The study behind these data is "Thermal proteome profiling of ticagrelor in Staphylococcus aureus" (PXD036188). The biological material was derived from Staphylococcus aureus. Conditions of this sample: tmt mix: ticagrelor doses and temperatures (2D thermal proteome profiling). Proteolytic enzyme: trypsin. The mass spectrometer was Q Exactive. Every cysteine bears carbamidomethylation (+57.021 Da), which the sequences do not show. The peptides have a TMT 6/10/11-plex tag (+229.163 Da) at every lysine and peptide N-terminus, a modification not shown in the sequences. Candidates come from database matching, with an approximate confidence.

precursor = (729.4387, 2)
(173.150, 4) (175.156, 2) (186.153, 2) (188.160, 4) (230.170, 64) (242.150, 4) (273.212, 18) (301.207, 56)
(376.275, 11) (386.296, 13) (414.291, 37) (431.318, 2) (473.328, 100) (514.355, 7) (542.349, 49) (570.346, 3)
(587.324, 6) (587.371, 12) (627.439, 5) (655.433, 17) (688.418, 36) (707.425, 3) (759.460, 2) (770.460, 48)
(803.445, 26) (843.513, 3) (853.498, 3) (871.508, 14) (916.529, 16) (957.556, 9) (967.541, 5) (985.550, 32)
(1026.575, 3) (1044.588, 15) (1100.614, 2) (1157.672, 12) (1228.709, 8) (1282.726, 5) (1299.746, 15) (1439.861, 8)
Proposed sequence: AIQIDTNPK
Conf.: confident
Mods: only the fixed ones | Chemical formula: C59[13C]8H114N14[15N]2O19 | Calculated monoisotopic mass: 1456.8655 Da | Bonds covered: 8 of 8 | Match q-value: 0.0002 | Neutral mass: 1456.863 Da | Order not fixed by the main ion series: none
Explained peaks: {"230.170": "whole tag", "242.150": "int. IQ", "273.212": "a1", "301.207": "b1", "376.275": "y1", "386.296": "a2", "414.291": "b2", "473.328": "y2", "514.355": "a3", "542.349": "b3", "570.346": "y3-NH3", "587.371": "y3", "627.439": "a4", "655.433": "b4", "688.418": "y4", "770.460": "b5", "803.445": "y5", "843.513": "a6", "853.498": "b6-H2O", "871.508": "b6", "916.529": "y6", "957.556": "a7", "967.541": "b7-H2O", "985.550": "b7", "1026.575": "y7-H2O", "1044.588": "y7", "1157.672": "y8"}